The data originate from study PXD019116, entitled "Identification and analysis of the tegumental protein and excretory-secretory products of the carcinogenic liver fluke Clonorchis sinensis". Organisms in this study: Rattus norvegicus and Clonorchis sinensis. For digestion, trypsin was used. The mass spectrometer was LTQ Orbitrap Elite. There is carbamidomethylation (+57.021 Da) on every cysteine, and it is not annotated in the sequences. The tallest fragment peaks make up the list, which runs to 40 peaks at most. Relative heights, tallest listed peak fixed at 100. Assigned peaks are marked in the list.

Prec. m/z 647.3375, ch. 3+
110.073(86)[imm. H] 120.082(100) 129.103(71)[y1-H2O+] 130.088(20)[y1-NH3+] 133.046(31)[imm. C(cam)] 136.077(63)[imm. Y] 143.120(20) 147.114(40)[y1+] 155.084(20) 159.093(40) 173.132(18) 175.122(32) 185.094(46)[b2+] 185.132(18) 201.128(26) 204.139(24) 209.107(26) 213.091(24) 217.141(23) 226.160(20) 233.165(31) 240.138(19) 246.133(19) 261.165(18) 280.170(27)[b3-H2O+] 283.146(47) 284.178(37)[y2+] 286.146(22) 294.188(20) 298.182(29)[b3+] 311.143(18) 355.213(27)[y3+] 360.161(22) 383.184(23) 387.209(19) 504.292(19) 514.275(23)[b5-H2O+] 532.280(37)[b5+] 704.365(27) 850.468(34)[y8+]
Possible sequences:
* PSIYAIGDCIPGPMLAHK, 0.90
Mods: only the fixed ones | Calculated mass: 1938.9696 Da | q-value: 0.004 | Source protein: dihydrolipoyl dehydrogenase (CLF_110627, H2KSW9) | Residues: 109-126 | Organism: Clonorchis sinensis | Measured neutral mass: 1938.991 Da | Cleavage: one end was not made by the enzyme | Order not fixed by the main ion series: P1-S2, Y4-A5, I6-I10, P11-L15